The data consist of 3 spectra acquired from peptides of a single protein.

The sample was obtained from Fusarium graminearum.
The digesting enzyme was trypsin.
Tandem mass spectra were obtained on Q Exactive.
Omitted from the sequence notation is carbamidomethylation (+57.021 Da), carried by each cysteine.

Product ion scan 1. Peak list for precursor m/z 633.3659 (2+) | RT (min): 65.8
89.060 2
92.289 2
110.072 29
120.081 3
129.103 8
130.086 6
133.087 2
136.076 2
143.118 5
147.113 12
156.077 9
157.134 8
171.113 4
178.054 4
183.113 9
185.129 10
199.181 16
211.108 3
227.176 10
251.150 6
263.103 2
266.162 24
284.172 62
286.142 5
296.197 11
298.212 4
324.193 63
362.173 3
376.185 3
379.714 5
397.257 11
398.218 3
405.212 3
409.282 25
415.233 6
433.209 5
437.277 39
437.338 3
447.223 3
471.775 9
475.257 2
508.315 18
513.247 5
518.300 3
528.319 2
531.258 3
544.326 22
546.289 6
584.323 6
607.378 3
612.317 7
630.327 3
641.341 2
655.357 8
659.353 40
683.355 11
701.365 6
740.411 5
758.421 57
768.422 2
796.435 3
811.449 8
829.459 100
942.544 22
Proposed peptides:
#1 (-17.03)-QVLLAVDFLHK, 0.99
Assignments: 829.459: y7; 324.193: b3; 284.172: y2; 758.421: y6; 659.353: y5; 437.277: b4; 110.072: imm H; 409.282: a4; 266.162: y2-H2O; 544.326: y4; 942.544: y8; 508.315: b5; 199.181: int(LL-CO); 147.113: y1; 397.257: y3; 296.197: a3; 227.176: int(LL); 185.129: int(LA); 183.113: a2; 471.775: y8^2+; 811.449: y7-H2O; 157.134: int(LA-CO); 129.103: y1-H2O; 251.150: int(LH); 130.086: y1-NH3; 415.233: y7^2+; 143.118: int(AV-CO); 740.411: y6-H2O; 286.142: int(AVD); 433.209: int(AVDF); 379.714: y6^2+; 513.247: int(DFLH); 298.212: int(LLA); 171.113: int(AV); 120.081: imm F; 376.185: int(DFL); 398.218: int(FLH); 362.173: int(VDF); 607.378: b6; 211.108: b2; 528.319: y9^2+; 641.341: y5-H2O; 475.257: int(VDFL); 263.103: int(DF)

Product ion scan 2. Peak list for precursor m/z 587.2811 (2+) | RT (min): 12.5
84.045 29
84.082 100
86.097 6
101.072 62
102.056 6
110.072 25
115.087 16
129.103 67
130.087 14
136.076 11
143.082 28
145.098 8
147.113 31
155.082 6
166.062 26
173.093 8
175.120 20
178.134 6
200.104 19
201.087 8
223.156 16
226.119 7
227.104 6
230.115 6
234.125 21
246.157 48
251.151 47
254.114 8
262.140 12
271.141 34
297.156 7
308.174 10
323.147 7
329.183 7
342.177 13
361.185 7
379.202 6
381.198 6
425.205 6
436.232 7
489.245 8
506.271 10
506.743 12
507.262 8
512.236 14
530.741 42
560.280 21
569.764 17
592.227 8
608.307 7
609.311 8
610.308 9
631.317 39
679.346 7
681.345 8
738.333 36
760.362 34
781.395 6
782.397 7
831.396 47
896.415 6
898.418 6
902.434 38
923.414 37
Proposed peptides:
#1 LHGQPESYDK, 0.99
Assignments: 84.082: imm K-NH3; 129.103: y1-H2O; 101.072: imm Q; 251.151: b2; 530.741: y9^2+; 923.414: y8; 738.333: y6; 147.113: y1; 84.045: imm E-H2O; 110.072: imm H; 223.156: a2; 130.087: y1-NH3; 512.236: y4; 262.140: y2; 136.076: imm Y; 308.174: b3; 592.227: int(PESYD); 436.232: b4; 323.147: int(HGQ); 86.097: imm L/I; 102.056: imm E; 425.205: y3
Further peaks fit a co-eluting peptide: AAQAAQAAQDAR (2+), giving 143.082: b2; 175.120: y1; 246.157: y2; 271.141: b3; 342.177: b4; 361.185: y3; 489.245: y4; 560.280: y5; 631.317: y6

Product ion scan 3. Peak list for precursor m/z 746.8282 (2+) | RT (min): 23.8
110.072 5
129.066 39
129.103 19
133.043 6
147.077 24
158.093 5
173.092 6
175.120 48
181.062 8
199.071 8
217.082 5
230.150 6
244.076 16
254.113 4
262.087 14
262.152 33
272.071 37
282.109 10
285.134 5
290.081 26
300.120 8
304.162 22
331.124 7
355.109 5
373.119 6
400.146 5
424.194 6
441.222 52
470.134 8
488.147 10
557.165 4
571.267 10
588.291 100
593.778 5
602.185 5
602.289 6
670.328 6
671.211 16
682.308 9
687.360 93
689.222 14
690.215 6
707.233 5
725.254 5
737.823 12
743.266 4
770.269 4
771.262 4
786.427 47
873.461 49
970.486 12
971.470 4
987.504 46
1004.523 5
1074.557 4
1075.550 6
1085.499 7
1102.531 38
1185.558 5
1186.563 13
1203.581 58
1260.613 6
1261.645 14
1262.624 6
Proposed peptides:
#1 ECTDNSVVFHER, 0.99
Assignments: 588.291: y4; 687.360: y5; 1203.581: y10; 441.222: y3; 873.461: y7; 175.120: y1; 786.427: y6; 987.504: y8; 1102.531: y9; 272.071: b2-H2O; 290.081: b2; 304.162: y2; 689.222: b6-H2O; 262.087: a2; 1186.563: y10-NH3; 737.823: precursor-H2O^2+; 970.486: y8-NH3; 488.147: b4-H2O; 571.267: y4-NH3; 682.308: y11^2+; 199.071: int(TD-H2O); 331.124: int(TDN); 1085.499: y9-NH3; 670.328: y5-NH3; 602.289: y10^2+; 424.194: y3-NH3; 133.043: imm C(cam); 373.119: b3-H2O; 217.082: int(TD); 707.233: b6; 110.072: imm H; 285.134: int(FH); 602.185: b5-H2O; 1185.558: y10-H2O; 593.778: y10-NH3^2+; 158.093: y1-NH3

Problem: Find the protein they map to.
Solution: calcium/calmodulin-dependent protein kinase (FUG_LOCUS477335, A0A4E9EI19, Gibberella zeae).

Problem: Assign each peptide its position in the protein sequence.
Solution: LHGQPESYDK (10-19), QVLLAVDFLHK (125-135), ECTDNSVVFHER (231-242).

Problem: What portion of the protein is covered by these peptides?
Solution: In residues: 33 of 368, or 9%.